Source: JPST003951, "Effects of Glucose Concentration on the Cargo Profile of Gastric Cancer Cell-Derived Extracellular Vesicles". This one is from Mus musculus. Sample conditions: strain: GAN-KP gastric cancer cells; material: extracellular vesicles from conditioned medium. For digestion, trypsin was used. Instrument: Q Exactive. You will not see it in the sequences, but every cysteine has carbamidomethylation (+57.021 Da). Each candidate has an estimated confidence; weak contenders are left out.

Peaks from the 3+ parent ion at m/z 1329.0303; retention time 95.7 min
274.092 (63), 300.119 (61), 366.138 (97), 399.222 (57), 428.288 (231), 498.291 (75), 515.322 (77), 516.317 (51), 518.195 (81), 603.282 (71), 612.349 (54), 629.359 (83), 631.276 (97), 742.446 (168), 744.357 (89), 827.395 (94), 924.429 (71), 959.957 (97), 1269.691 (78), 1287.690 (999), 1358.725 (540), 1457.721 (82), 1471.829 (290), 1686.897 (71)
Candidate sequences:
  AMEDAILTLCEQLKDDAVALVDVIAPSDFVLNSPIAK [fairly high]
Formula: C176H290N42O58S2; Calculated mass: 3984.0476 Da; Error: +5.4 ppm; Share of listed intensity explained: 84%; Backbone bonds with an ion: 10 of 36; Source protein: Peroxisomal acyl-coenzyme A oxidase 3 (Acox3, Q9EPL9)
Explained peaks: {"int. PSD": 300.119, "int. ALVD": 399.222, "y4": 428.288, "y5-NH3": 498.291, "y5": 515.322, "b5": 518.195, "a6": 603.282, "y6": 629.359, "b6": 631.276, "y7": 742.446, "b7": 744.357, "b8-H2O": 827.395, "y12-H2O": 1269.691, "y12": 1287.690, "y13": 1358.725, "y14": 1471.829}